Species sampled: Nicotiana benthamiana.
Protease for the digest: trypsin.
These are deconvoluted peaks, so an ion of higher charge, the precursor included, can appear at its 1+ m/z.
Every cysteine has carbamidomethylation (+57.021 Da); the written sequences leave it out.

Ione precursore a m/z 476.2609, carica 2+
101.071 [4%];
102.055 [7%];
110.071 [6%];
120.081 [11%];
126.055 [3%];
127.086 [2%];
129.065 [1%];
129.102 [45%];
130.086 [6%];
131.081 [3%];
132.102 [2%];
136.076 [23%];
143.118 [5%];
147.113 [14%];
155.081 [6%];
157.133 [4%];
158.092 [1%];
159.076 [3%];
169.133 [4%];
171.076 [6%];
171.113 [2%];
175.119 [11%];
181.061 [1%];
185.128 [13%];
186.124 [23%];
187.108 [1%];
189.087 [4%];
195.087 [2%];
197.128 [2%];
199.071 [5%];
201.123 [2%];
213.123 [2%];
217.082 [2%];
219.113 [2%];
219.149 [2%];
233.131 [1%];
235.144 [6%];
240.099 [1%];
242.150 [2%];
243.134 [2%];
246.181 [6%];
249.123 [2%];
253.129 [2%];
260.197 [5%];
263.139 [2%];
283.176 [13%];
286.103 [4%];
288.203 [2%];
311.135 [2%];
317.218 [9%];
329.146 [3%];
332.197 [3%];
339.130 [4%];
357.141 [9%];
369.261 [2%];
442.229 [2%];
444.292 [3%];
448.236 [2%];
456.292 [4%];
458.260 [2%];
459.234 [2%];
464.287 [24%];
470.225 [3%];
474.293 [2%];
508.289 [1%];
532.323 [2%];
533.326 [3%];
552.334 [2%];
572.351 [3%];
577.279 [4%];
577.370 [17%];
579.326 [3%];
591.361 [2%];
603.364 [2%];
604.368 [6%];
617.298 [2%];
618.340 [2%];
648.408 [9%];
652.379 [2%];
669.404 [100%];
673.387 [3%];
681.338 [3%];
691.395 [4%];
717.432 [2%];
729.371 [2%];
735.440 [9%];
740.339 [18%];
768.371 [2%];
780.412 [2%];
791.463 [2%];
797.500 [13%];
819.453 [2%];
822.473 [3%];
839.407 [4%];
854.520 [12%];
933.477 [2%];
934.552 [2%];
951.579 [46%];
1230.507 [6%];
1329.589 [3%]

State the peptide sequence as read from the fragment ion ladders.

Precursor (2+) at m/z 476.2609: neutral mass 950.507 Da.

y ladder (C-terminus first), start = water + proton (19.018):
y1 147.113: +128.095 = K
y2 246.181: +99.068 = V
y3 317.218: +71.037 = A
y4 464.287: +147.069 = F
y5 577.370: +113.083 = L/I
y6 648.408: +71.038 = A
y7 735.440: +87.032 = S
y8 822.473: +87.033 = S
Between the last y ion and the whole peptide (MH+): 129.04 = E

Matched peptide: ESSAIFAVK. Calculated mass: 950.507 Da. Caveat: nothing in these steps tells L from I.

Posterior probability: 99%
Ion assignments: 129.102 = y1-H2O, 464.287 = y4, 577.370 = y5, 147.113 = y1, 120.081 = imm F, 648.408 = y6, 735.440 = y7, 317.218 = y3, 357.141 = b4-H2O, 102.055 = a1, 246.181 = y2, 130.086 = y1-NH3, 199.071 = b2-H2O, 189.087 = a2, 286.103 = b3-H2O, 822.473 = y8, 332.197 = internal AIF, 470.225 = b5-H2O, 617.298 = b6-H2O, 217.082 = b2, 717.432 = y7-H2O